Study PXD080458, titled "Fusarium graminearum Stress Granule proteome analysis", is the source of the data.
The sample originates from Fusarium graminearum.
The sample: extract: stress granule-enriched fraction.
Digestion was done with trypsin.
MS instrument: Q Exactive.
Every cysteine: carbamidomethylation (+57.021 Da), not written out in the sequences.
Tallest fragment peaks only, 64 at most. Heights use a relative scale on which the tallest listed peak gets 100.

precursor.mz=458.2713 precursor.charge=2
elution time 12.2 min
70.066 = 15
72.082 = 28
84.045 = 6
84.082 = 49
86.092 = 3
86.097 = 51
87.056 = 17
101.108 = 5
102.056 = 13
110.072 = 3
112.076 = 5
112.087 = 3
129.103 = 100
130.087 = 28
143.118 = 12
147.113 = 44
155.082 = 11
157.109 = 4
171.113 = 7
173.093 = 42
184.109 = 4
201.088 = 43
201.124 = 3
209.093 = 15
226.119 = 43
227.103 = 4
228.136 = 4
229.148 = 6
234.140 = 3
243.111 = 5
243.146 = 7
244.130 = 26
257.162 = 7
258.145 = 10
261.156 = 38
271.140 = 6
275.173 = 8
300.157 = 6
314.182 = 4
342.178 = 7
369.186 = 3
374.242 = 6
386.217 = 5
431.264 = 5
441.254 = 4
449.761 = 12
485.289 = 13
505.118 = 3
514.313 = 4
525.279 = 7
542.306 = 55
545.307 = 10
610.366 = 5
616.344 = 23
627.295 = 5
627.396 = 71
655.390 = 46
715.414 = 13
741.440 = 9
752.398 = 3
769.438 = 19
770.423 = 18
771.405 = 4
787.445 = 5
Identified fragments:
72.082	imm. V
84.045	imm. Q-NH3
84.082	imm. K-NH3
86.097	imm. L/I
87.056	imm. N
101.108	imm. K
112.087	imm. R-NH3
129.103	y1-H2O
130.087	y1-NH3
147.113	y1
234.140	b4-H2O++
243.146	b4++
244.130	y2-NH3
258.145	int TVG
261.156	y2
369.186	b3-NH3
374.242	y3
386.217	b3
431.264	y4
449.761	parent-NH3++
485.289	b4
514.313	a5
525.279	b5-NH3
542.306	b5
627.396	a6
655.390	b6
741.440	a7
769.438	b7
Leading candidate: RQTVGINK
P(correct): 0.99
Precursor mass error: -1.9 ppm | Bonds covered: 5 of 7 | Taxon: Gibberella zeae | Measured neutral mass: 914.528 Da
Apparently also in the isolation window: AEVAGNVQK, charge 2, m/z 458.25; its peaks: b2 201.088, y2 275.173, b3 300.157, y5 545.307, y6 616.344, y7 715.414